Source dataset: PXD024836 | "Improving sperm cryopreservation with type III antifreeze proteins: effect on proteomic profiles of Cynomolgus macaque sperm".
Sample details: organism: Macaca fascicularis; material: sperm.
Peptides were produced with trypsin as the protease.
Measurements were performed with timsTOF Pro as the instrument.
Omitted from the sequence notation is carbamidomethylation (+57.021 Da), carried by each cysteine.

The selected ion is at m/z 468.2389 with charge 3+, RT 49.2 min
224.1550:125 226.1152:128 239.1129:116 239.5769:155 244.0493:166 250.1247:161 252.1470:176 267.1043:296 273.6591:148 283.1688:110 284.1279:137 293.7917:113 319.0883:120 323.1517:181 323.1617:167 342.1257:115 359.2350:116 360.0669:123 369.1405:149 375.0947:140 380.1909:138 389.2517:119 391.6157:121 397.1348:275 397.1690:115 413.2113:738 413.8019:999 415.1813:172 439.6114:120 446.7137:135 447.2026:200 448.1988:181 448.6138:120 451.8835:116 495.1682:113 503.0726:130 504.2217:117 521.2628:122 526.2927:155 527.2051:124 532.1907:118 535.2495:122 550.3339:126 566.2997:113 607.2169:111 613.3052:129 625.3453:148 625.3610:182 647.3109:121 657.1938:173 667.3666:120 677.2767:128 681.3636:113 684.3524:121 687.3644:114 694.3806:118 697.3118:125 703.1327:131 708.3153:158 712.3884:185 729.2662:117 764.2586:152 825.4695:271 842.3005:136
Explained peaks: y_3 +HEK at 413.2113; y_4 +I at 526.2927; y_5 +V at 625.3610; y_6 +S at 712.3884; y_7 +L at 825.4695; b_3 +MPW at 415.1813; y_6-H2O at 694.3806; b_3-H2O at 397.1690
Candidate peptides: {"MPWYLSVIHEK": "99%"}
Mods: none | Formula: C67H99N15O16S | Calculated mass: 1401.7115 Da | Share of listed intensity explained: 18% | Backbone bonds with an ion: 6 of 10 | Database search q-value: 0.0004